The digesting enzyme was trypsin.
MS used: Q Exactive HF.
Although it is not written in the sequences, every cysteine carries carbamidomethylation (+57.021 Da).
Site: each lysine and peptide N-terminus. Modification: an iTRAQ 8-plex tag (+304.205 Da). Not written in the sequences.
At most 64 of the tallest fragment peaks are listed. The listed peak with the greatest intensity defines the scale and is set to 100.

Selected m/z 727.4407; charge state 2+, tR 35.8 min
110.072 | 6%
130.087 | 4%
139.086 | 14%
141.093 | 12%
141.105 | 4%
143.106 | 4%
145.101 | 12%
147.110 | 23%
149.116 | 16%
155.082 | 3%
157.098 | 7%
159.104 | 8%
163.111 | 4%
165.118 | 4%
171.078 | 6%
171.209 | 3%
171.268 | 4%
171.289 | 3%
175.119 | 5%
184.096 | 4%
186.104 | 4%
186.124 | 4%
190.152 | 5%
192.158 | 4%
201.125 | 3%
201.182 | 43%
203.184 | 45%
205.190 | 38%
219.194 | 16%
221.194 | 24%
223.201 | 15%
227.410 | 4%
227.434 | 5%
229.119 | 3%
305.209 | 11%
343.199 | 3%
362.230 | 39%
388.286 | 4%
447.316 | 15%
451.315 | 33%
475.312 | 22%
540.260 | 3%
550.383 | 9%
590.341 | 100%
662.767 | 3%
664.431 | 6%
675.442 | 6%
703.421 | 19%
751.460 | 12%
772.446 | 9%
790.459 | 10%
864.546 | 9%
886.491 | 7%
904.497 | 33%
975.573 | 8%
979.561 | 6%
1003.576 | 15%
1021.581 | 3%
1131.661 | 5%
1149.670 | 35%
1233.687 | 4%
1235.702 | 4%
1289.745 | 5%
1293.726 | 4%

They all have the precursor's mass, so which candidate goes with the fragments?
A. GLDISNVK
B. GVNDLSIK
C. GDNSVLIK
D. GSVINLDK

Answer: A
Matched b and y ions: 13 for A, 3 for B, 3 for C and 3 for D.

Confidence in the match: 99%
Peak labels: 229.119 (internal LD); 305.209 (whole tag); 362.230 (b1); 447.316 (a2); 451.315 (y1); 475.312 (b2); 550.383 (y2); 590.341 (b3); 664.431 (y3); 703.421 (b4); 751.460 (y4); 772.446 (b5-H2O); 790.459 (b5); 864.546 (y5); 886.491 (b6-H2O); 904.497 (b6); 975.573 (a7); 979.561 (y6); 1003.576 (b7)